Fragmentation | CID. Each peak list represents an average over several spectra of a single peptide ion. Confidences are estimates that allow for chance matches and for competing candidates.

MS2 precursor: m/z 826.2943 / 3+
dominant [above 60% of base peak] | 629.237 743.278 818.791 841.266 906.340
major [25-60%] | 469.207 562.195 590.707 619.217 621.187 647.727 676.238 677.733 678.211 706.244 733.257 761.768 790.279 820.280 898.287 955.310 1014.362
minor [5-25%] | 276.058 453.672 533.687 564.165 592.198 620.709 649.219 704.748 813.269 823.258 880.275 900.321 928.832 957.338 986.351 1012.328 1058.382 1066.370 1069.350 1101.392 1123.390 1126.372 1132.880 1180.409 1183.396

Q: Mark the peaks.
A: {"y5": 469.207, "y6 +C(+57.02)": 629.237, "y7 +N": 743.278, "y8 +Y": 906.340, "y8++": 453.672, "y9 +C(+57.02)": 1066.370, "y9++": 533.687, "y10 +G": 1123.390, "y10++": 562.195, "y11 +G": 1180.409, "y11++": 590.707, "y12++ +G": 619.217, "y13++ +G": 647.727, "y14++ +G": 676.238, "y15++ +G": 704.748, "y16++ +G": 733.257, "y17++ +G": 761.768, "y18++ +G": 790.279, "y19++ +G": 818.791, "y20++ +Y": 900.321, "y21++ +G": 928.832, "y22++ +G": 957.338, "y24++ +GG": 1014.362, "y26++ +SS": 1101.392, "b2 +DC(+57.02)": 276.058, "b6": 564.165, "b7 +G": 621.187, "b8 +G": 678.211, "b9 +Y": 841.266, "b10 +G": 898.287, "b11 +G": 955.310, "b12 +G": 1012.328, "b13 +G": 1069.350, "b14 +G": 1126.372, "b15 +G": 1183.396, "b9-H2O": 823.258, "b10-H2O": 880.275, "a9": 813.269, "precursor-H2O+++": 820.280}

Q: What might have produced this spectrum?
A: DC(+57.02)SSGGGGYGGGGGGGGGGC(+57.02)YNC(+57.02)GQAGH (99%)

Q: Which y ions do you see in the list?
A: y5, y6, y7, y8, y9, y10, y11, y12, y13, y14, y15, y16, y17, y18, y19, y20, y21, y22, y24 and y26.

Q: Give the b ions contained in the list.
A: b2, b6, b7, b8, b9, b10, b11, b12, b13, b14 and b15.